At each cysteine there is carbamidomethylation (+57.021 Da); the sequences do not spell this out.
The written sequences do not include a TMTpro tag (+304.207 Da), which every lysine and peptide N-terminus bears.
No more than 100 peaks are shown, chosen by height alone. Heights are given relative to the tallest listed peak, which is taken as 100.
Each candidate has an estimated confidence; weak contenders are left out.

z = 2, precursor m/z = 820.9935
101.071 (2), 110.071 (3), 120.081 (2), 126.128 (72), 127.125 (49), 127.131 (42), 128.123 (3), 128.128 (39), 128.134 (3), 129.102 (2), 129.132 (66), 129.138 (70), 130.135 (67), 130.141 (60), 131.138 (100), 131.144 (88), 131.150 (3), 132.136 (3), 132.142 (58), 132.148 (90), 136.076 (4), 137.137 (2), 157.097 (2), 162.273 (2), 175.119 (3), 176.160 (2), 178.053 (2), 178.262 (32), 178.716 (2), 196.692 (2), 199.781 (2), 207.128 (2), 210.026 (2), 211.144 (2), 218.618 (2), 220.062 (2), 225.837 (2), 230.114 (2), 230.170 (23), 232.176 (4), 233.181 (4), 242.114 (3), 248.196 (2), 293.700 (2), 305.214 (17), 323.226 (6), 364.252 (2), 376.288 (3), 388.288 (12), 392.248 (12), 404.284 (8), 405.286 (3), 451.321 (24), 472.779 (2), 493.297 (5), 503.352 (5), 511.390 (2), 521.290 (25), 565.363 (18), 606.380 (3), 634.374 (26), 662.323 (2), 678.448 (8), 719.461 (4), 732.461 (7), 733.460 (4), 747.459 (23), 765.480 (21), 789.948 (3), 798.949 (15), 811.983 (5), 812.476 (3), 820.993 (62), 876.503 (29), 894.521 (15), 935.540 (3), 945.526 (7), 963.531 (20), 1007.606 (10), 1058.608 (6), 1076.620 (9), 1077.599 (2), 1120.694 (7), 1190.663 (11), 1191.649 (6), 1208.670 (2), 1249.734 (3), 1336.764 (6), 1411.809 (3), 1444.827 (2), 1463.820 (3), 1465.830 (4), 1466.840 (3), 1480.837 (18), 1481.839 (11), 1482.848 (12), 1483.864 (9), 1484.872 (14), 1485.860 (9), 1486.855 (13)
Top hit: SELLESLNK
How sure: very strong
Competing matches: none close
Modifications: only the fixed ones | Chemical formula: C60[13C]14H127N13[15N]4O23 | Theoretical neutral mass: 1639.9642 Da | Precursor mass error: +5.0 ppm | Share of listed intensity explained: 80% | Species: Mus musculus
Annotated peaks: 451.321 y1; 565.363 y2; 678.448 y3; 765.480 y4; 894.521 y5; 1007.606 y6; 1120.694 y7; 1249.734 y8; 392.248 b1; 521.290 b2; 634.374 b3; 747.459 b4; 876.503 b5; 963.531 b6; 1076.620 b7; 1190.663 b8; 945.526 b6-H2O; 1058.608 b7-H2O; 364.252 a1; 493.297 a2; 606.380 a3; 719.461 a4; 935.540 a6; 811.983 precursor-H2O²⁺; 820.993 precursor²⁺; 305.214 tag ion; 126.128 reporter; 127.125 reporter; 127.131 reporter; 128.123 reporter; 128.128 reporter; 128.134 reporter; 129.132 reporter; 129.138 reporter; 130.135 reporter; 130.141 reporter; 131.138 reporter; 131.144 reporter; 131.150 reporter; 132.136 reporter; 132.142 reporter; 132.148 reporter

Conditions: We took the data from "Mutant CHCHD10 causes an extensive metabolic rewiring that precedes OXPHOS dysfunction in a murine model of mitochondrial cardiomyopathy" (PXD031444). Source organism: Mus musculus. Conditions of this sample: material: heart. Digest: trypsin. Acquisition details: instrument Orbitrap Fusion Lumos, fragmentation HCD.